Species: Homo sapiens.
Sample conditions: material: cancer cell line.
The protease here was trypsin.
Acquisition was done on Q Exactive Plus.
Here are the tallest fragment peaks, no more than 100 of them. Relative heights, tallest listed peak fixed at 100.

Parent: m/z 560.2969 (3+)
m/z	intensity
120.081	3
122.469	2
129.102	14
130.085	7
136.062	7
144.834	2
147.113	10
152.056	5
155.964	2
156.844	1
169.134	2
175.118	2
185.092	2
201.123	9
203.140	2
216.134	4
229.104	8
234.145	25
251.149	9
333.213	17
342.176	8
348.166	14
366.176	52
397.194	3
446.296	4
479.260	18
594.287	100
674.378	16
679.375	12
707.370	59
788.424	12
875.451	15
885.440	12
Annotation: 147.11 y1, 234.15 y2, 333.21 y3, 446.30 y4, 674.38 y6, 788.42 y7, 875.45 y8, 366.18 b3, 479.26 b4, 594.29 b5, 707.37 b6, 129.10 y1-18, 130.09 y1-17, 216.13 y2-18, 348.17 b3-18, 201.12 a2, 679.38 a6, 185.09 int(PS), 251.15 int(IH), 342.18 int(NNL)
Putative peptide: DIHLDLPSNNNLVSK
Confidence: 99%
Could also be: none close
Elemental formula: C72H119N21O25
Error: +0.2 ppm
Share of listed intensity explained: 89%
Bond coverage: 11 of 14
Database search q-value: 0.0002
Taxon: Homo sapiens